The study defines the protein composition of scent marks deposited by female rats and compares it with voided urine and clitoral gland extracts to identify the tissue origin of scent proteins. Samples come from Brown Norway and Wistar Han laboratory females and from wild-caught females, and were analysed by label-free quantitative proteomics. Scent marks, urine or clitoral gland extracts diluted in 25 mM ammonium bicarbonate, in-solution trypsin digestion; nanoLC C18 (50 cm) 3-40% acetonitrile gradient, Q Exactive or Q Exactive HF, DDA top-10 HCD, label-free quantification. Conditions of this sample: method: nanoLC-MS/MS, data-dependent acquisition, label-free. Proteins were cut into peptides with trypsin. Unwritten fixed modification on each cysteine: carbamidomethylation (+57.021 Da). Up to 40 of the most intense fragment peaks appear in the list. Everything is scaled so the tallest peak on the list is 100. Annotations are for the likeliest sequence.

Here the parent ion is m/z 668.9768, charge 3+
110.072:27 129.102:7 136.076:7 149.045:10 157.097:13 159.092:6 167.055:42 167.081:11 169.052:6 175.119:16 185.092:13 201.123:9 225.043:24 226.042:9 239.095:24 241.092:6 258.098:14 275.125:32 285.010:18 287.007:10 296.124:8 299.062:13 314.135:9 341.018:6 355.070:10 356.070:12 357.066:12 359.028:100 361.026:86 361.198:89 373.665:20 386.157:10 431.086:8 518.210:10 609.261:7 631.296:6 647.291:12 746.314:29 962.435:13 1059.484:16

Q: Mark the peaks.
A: 175.12 y1 +R, 361.20 y2 +W, 647.29 y5 +NGD, 962.44 y8 +SEV, 1059.48 y9 +P, 275.13 b2 +HH, 518.21 b4 +EN, 631.30 b5 +L, 373.67 b6(2+) +D, 386.16 b3-H2O, 296.12 internal PSE-H2O, 314.14 internal PSE, 110.07 immonium H, 159.09 immonium W

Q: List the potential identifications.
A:
#1 HHENLDISPSEVNGDWR (0.99)

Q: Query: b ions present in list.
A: b2, b4, b5 and b6.

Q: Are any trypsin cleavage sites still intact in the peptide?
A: No missed sites.

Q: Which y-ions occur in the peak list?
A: y1, y2, y5, y8 and y9.